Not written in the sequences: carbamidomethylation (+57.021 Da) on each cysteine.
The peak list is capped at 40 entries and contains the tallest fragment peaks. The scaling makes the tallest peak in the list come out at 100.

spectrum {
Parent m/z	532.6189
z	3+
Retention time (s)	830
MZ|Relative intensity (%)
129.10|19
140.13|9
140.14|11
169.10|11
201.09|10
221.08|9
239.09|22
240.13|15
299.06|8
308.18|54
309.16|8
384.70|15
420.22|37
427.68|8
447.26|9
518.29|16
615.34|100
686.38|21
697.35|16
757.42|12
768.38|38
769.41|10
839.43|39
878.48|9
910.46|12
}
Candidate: AEEKPAAAAAAPAASAAK
How sure: 0.90
Monoisotopic mass: 1594.8315 Da
Precursor error: +2.1 ppm
Intensity explained: 82%
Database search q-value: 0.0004
Ion assignments: 615.34 -> y7, 308.18 -> y7++, 839.43 -> b9, 768.38 -> b8, 420.22 -> b9++, 686.38 -> y8, 129.10 -> y1-H2O, 697.35 -> b7, 518.29 -> y6, 240.13 -> PAA internal, 384.70 -> b8++, 757.42 -> y9, 910.46 -> b10, 169.10 -> PA internal, 201.09 -> b2, 447.26 -> y5

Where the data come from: Digestion enzyme: trypsin. Acquired on LTQ Orbitrap Elite with HCD.